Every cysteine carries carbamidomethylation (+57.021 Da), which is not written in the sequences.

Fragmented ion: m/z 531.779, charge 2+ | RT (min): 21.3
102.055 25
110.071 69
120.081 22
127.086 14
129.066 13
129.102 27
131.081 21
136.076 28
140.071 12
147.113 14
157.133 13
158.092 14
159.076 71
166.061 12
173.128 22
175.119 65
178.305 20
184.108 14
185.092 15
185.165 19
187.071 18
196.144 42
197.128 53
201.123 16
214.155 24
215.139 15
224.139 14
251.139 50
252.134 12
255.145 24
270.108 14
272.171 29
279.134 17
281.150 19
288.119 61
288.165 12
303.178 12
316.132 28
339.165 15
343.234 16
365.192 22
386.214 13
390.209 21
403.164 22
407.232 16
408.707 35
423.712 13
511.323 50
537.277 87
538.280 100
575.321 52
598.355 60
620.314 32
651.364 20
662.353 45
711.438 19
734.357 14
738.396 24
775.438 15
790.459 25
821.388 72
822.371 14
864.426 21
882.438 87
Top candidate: TGEISPAM[Oxidation]IK (confidence 99%)
Elemental formula: C45H79N11O16S
Matched intensity: 29%
Measured neutral mass: 1061.543 Da
Specificity: one end was not made by the enzyme
Residues whose order the peaks leave open: T1-G2, P6-A7, M8-I9
Peak assignments:
102.055 25 immonium E
110.071 69 ?
120.081 22 ?
127.086 14 ?
129.066 13 ?
129.102 27 y1-H2O
131.081 21 a2
136.076 28 ?
140.071 12 ?
147.113 14 y1
157.133 13 ?
158.092 14 ?
159.076 71 b2
166.061 12 ?
173.128 22 ?
175.119 65 ?
178.305 20 ?
184.108 14 ?
185.092 15 ?
185.165 19 ?
187.071 18 ?
196.144 42 ?
197.128 53 ?
201.123 16 ?
214.155 24 ?
215.139 15 ?
224.139 14 ?
251.139 50 ?
252.134 12 ?
255.145 24 ?
270.108 14 b3-H2O
272.171 29 ?
279.134 17 ?
281.150 19 ?
288.119 61 b3
288.165 12 y5 2+
303.178 12 ?
316.132 28 ?
339.165 15 ?
343.234 16 y3-CH4SO
365.192 22 ?
386.214 13 ?
390.209 21 y3-NH3
403.164 22 ?
407.232 16 y3
408.707 35 ?
423.712 13 ?
511.323 50 y5-CH4SO
537.277 87 ?
538.280 100 ?
575.321 52 y5
598.355 60 y6-CH4SO
620.314 32 ?
651.364 20 ?
662.353 45 y6
711.438 19 y7-CH4SO
734.357 14 ?
738.396 24 ?
775.438 15 y7
790.459 25 ?
821.388 72 ?
822.371 14 ?
864.426 21 ?
882.438 87 ?

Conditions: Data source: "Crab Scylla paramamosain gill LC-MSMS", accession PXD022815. Taxon: Scylla paramamosain. Peptides were generated by digestion with trypsin. How were the spectra acquired? On Orbitrap Fusion Lumos, using HCD.